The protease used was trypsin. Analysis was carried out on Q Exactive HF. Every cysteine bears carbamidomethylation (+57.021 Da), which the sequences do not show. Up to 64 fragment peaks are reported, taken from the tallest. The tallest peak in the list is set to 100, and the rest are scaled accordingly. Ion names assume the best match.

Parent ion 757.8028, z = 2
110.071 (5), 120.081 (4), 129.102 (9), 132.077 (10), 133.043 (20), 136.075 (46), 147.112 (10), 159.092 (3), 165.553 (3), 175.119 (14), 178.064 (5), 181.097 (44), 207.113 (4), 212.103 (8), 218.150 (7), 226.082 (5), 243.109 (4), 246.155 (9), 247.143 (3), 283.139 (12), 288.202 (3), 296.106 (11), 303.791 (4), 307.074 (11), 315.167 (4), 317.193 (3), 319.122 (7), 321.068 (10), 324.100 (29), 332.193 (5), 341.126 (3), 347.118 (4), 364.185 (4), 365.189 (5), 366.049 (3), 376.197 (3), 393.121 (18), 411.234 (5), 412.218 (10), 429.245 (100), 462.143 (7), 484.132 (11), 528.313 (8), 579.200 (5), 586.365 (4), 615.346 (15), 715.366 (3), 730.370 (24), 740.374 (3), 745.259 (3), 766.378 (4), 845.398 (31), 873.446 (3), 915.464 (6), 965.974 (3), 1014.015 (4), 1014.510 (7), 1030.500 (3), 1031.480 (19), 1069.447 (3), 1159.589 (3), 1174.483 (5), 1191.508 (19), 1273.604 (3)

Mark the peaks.
m/z 147.112: y(1)
m/z 218.150: y(2)
m/z 332.193: y(3)
m/z 429.245: y(4)
m/z 528.313: y(5)
m/z 615.346: y(6)
m/z 730.370: y(7)
m/z 845.398: y(8)
m/z 1031.480: y(9)
m/z 1191.508: y(10)
m/z 324.100: b(2)
m/z 484.132: b(3)
m/z 129.102: y(1)-H2O
m/z 315.167: y(3)-NH3
m/z 411.234: y(4)-H2O
m/z 412.218: y(4)-NH3
m/z 1174.483: y(10)-NH3
m/z 296.106: a(2)
m/z 212.103: PN internal
m/z 283.139: PNA internal
m/z 319.122: CW-CO internal
m/z 321.068: CC internal
m/z 347.118: CW internal
m/z 462.143: CWD internal
m/z 133.043: C(cam) immonium
m/z 136.075: Y immonium
m/z 159.092: W immonium

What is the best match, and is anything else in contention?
{"YCCWDDSVPNAK": "99%"}

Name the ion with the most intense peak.
m/z 429.245 is labelled y(4), which refers to the last 4 residues (PNAK), charge 1+.